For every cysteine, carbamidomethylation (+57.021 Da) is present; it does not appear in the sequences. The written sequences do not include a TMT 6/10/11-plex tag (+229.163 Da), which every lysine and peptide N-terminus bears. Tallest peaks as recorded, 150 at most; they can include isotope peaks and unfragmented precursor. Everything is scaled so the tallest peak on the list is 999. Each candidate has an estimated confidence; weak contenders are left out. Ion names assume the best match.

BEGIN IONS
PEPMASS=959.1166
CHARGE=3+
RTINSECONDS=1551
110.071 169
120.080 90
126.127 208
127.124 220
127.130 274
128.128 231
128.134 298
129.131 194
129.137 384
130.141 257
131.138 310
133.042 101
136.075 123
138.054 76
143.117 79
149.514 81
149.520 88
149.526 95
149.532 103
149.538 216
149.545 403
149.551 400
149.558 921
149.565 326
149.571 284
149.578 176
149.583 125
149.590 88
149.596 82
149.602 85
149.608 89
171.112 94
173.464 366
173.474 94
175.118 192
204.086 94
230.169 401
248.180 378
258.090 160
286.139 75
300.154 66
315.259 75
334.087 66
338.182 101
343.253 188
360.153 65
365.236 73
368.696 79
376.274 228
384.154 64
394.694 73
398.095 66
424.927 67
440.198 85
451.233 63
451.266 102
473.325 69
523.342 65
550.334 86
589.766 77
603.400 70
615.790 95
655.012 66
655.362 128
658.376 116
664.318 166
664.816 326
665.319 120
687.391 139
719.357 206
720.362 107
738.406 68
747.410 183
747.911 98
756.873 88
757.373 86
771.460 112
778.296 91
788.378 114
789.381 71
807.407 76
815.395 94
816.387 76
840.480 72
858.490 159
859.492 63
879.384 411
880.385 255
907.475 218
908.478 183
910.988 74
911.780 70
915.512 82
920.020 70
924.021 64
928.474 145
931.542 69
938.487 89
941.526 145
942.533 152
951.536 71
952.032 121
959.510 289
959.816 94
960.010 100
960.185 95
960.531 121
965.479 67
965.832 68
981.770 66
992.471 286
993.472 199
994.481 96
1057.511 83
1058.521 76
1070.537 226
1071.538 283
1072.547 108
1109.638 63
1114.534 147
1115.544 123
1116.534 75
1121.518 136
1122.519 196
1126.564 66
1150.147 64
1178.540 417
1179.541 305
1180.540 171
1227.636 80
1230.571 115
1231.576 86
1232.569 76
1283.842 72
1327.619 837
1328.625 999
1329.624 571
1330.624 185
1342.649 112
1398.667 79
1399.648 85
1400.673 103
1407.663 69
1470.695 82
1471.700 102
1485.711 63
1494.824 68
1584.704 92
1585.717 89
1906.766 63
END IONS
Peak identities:
m/z 175.118: y1 +R
m/z 338.182: y2 +Y
m/z 451.266: y3 +I
m/z 550.334: y4 +V
m/z 687.391: y5 +H
m/z 907.475: y7 +GY
m/z 1070.537: y8 +Y
m/z 1230.571: y9 +C
m/z 615.790: y9^2+
m/z 1327.619: y10 +P
m/z 664.318: y10^2+
m/z 1398.667: y11 +A
m/z 343.253: b1 +L
m/z 719.357: b5
m/z 879.384: b6 +C
m/z 992.471: b7 +L
m/z 1121.518: b8 +E
m/z 1178.540: b9 +G
m/z 655.362: b5-64
m/z 928.474: b7-64
m/z 1057.511: b8-64
m/z 1114.534: b9-64
m/z 1342.649: b11-64
m/z 315.259: a1
m/z 286.139: internal GID
m/z 300.154: internal LEG
m/z 384.154: internal YGY
m/z 778.296: internal PCYGYH
m/z 110.071: H immonium
m/z 133.042: C(cam) immonium
m/z 136.075: Y immonium
m/z 230.169: tag ion
m/z 126.127: reporter
m/z 127.124: reporter
m/z 127.130: reporter
m/z 128.128: reporter
m/z 128.134: reporter
m/z 129.131: reporter
m/z 129.137: reporter
m/z 130.141: reporter
m/z 131.138: reporter
m/z 720.362: b5 M+1
m/z 880.385: b6 M+1
m/z 908.478: y7 M+1
m/z 993.472: b7 M+1
m/z 994.481: b7 M+2
m/z 1058.521: b8-64 M+1
m/z 1071.538: y8 M+1
m/z 1072.547: y8 M+2
m/z 1115.544: b9-64 M+1
m/z 1179.541: b9 M+1
m/z 1180.540: b9 M+2
m/z 1231.576: y9 M+1
m/z 1232.569: y9 M+2
m/z 1328.625: y10 M+1
m/z 1329.624: y10 M+2
m/z 1330.624: y10 M+3
Possible identities:
1. LGM(+15.99)GDCLEGIDAAPCYGYHVIYR (near certain, 99%)
Elemental formula: C123[13C]4H192N31[15N]O38S3
Precursor mass error: -2.2 ppm
Species: Chaetomium thermophilum

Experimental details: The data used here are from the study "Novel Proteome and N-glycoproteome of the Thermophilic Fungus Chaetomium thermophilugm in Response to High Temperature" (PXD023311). Source organism: Thermochaetoides thermophila. Experimental condition: strain: CGMCC 3.17990; material: mycelium; medium: CCM medium; time: 3 days growth; temperature: 30, 50 and 55 °C mixed in one TMT set; fraction: 18. Digestion protease: trypsin. The peptide ions were fragmented by HCD; the mass spectrometer was Q Exactive Plus.